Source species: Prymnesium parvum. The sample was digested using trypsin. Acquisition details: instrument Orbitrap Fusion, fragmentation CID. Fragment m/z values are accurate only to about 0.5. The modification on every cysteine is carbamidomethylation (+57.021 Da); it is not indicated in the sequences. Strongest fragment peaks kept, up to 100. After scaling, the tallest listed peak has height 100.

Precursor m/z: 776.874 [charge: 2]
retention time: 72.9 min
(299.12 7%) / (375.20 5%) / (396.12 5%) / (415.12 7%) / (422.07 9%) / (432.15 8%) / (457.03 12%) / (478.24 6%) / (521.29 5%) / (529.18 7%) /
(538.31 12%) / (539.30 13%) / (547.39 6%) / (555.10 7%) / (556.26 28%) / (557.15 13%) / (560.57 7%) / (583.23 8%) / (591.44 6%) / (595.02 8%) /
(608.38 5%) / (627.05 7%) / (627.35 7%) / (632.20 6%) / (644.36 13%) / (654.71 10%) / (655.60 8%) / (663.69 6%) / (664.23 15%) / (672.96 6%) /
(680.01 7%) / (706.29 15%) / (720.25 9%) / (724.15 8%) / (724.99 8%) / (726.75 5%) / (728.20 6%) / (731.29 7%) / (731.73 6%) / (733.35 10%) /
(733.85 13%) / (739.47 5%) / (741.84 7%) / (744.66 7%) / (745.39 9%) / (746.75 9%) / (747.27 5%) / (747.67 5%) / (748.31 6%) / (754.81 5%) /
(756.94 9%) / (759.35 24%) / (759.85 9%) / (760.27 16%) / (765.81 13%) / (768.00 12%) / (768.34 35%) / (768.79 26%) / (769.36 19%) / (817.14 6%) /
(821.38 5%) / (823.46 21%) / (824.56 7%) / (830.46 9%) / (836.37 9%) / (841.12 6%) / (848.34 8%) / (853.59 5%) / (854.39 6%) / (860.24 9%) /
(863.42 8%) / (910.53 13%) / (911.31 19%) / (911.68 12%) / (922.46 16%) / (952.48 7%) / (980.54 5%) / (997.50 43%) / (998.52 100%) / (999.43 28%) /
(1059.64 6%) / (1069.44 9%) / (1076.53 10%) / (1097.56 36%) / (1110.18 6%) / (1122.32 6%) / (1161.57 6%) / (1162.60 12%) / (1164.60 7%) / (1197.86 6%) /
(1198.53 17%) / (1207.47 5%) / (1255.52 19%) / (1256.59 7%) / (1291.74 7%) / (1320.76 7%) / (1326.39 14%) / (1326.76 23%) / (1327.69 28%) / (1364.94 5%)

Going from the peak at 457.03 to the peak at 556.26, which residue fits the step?
They sit 99.23 apart, and that matches valine (V) (residue mass 99.07).

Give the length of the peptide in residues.
The peptide has 14 residues.

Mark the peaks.
457.03,b4
478.24,y4
538.31,b5-18
539.30,b5-17
556.26,b5
557.15,b5 iso1
591.44,y5
706.29,y6
720.25,y13(2+)
768.00,prec-18(2+)
830.46,b8-17
836.37,y7-17
910.53,y8
997.50,y9

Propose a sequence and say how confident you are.
LNQTVSGFDLDESK
Probability correct: 0.99